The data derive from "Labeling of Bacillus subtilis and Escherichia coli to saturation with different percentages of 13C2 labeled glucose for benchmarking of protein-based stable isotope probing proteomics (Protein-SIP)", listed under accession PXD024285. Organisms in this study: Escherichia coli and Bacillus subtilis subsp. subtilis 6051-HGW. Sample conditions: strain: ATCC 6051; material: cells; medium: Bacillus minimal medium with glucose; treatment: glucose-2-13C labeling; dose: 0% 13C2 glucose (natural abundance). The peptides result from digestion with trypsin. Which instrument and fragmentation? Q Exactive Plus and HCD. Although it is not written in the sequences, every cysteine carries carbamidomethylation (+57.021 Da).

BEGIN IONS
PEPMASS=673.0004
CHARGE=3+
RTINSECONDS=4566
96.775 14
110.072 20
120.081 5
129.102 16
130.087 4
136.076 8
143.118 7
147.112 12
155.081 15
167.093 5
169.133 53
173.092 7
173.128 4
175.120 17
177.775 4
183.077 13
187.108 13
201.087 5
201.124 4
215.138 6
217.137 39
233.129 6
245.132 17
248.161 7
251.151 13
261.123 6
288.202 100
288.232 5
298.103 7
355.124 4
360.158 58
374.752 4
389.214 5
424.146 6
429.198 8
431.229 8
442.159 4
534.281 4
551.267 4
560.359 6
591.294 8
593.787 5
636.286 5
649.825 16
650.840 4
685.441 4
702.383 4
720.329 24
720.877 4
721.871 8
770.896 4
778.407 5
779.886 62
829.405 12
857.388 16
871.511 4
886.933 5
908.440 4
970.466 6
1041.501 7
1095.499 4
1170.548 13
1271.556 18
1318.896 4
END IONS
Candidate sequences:
#1 LMDVPYKEALHEGMDLR: near certain
Mods: none
Theoretical neutral mass: 2015.9809 Da
Mass error: -0.7 ppm
Explained intensity: 63%
Bonds covered: 13 of 16
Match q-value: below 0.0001
Protein's organism: Bacillus subtilis
Observed mass: 2015.979 Da
Fragment assignments: immonium H 110.072, immonium Y 136.076, int(EA-CO) 173.092, y1+ 175.120, int(EA-H2O) 183.077, int(EA) 201.087, a2+ 217.137, int(PY-CO) 233.129, b2+ 245.132, int(LH) 251.151, int(PY) 261.123, y2+ 288.202, b3+ 360.158, int(PYK) 389.214, y7++ 429.198, y4+ 534.281, y5+ 591.294, y11++ 649.825, int(PYKEAL) 702.383, y6+ 720.329, y13-H2O++ 770.896, y13++ 779.886, y14++ 829.405, y7+ 857.388, y15++ 886.933, y8+ 970.466, y9+ 1041.501, y10+ 1170.548